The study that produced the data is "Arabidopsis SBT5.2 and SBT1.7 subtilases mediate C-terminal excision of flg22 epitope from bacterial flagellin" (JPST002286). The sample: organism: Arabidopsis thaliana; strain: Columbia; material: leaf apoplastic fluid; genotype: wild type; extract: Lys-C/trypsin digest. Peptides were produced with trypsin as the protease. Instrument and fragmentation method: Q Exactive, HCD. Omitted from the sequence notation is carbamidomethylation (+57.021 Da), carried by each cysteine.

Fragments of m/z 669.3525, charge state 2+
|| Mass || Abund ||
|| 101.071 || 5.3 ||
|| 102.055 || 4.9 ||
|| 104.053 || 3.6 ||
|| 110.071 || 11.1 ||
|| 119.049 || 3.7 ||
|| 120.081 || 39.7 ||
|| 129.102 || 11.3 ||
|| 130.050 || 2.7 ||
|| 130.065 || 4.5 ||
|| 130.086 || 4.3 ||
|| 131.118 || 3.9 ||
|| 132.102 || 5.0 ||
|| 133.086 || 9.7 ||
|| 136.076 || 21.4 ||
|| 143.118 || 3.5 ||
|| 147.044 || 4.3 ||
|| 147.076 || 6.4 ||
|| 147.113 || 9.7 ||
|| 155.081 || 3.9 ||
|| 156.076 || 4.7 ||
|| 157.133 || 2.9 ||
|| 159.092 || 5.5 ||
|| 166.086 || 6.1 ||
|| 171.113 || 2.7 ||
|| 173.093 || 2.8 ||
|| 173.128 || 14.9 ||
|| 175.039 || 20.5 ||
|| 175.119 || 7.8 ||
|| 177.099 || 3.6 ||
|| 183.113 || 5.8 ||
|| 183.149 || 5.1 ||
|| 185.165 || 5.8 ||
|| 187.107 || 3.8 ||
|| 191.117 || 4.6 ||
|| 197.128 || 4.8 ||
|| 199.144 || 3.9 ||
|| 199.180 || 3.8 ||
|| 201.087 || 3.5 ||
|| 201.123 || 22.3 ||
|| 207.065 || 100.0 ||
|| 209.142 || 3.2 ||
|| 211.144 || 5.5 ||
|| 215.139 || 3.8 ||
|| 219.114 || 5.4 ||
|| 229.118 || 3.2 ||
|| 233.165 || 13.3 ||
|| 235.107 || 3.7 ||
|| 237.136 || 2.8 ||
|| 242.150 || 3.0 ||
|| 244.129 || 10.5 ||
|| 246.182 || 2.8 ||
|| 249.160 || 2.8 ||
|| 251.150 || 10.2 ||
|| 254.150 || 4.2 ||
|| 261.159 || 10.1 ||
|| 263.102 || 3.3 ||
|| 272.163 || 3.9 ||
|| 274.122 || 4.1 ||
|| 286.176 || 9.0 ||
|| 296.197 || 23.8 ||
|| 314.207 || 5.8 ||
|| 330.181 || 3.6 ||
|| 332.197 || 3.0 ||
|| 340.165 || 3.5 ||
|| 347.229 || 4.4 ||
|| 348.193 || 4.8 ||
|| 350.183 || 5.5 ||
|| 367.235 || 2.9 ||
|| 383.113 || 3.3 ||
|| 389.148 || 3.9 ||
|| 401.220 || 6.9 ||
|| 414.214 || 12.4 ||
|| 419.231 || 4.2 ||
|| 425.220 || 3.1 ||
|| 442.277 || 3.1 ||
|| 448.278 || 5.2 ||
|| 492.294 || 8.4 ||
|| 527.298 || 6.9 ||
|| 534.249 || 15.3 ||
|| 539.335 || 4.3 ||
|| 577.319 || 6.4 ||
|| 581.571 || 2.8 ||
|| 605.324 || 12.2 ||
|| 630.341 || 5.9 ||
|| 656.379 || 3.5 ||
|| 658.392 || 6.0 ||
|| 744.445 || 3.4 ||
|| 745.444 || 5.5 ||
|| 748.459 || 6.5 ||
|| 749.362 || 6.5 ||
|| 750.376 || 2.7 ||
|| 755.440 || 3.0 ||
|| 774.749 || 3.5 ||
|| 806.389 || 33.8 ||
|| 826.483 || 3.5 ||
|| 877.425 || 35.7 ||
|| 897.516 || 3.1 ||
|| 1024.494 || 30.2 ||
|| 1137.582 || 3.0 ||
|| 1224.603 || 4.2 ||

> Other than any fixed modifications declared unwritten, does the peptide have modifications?
No modification to report.

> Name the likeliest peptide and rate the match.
{"LSIFAGGDETTVK": "99%"}

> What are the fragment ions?
102.055 (E immonium), 120.081 (F immonium), 129.102 (y1-18), 130.086 (y1-17), 147.113 (y1), 173.128 (a2), 183.113 (b2-18), 201.123 (b2), 246.182 (y2), 296.197 (b3-18), 314.207 (b3), 330.181 (int. SIF-18), 332.197 (int. IFA), 347.229 (y3), 348.193 (int. SIF), 419.231 (int. SIFA), 448.278 (y4), 577.319 (y5), 749.362 (y7), 806.389 (y8), 877.425 (y9), 1024.494 (y10), 1137.582 (y11), 1224.603 (y12)

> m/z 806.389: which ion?
mz=806.389; ion=y8; description=the last 8 residues (GGDETTVK), charge 1+

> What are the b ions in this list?
b2 and b3.

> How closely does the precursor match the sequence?
The calculated m/z comes out at 669.3510, for an error of +2.2 ppm.

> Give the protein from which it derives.
Probable 3-hydroxyisobutyrate dehydrogenase-like 1, mitochondrial (At4g29120, Q9SZE1, Arabidopsis thaliana), residues 170 to 182.